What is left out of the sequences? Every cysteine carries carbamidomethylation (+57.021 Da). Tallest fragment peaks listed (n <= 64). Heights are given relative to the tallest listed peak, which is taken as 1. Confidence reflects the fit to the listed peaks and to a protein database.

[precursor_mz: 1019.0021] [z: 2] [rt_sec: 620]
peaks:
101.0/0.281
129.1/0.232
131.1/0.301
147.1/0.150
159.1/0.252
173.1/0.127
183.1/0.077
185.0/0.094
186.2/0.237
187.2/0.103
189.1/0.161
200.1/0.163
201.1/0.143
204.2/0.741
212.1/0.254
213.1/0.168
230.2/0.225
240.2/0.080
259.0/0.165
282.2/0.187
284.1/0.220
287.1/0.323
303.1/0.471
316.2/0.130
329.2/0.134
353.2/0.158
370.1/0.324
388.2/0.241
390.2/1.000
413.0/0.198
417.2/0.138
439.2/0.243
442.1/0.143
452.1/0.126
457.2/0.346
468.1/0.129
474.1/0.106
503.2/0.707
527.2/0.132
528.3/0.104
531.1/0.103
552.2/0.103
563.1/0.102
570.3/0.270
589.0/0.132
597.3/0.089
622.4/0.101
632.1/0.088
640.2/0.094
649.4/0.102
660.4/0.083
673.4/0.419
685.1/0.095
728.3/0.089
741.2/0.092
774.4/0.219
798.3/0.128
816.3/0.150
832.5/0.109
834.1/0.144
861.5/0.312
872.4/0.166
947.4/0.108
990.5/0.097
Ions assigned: 129.1 y1-H2O | 131.1 a2 | 147.1 y1 | 159.1 b2 | 204.2 y2 | 259.0 a3 | 287.1 b3 | 303.1 y3 | 370.1 b4-H2O | 388.2 b4 | 390.2 y4 | 457.2 b5-H2O | 503.2 y5 | 570.3 b6-H2O | 673.4 y7 | 774.4 y8 | 861.5 y9 | 990.5 y10
Hits:
1) SAQTSLDSQEESTGILSVGK - 99%
Calculated mass: 2035.9910 Da; Intensity explained: 51%; Backbone bonds with an ion: 12 of 19; Observed mass: 2035.990 Da

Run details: Digestion of the proteins employed trypsin. Instrument: Orbitrap Fusion Lumos. Low-resolution MS/MS; allow 0.5 m/z on fragment masses.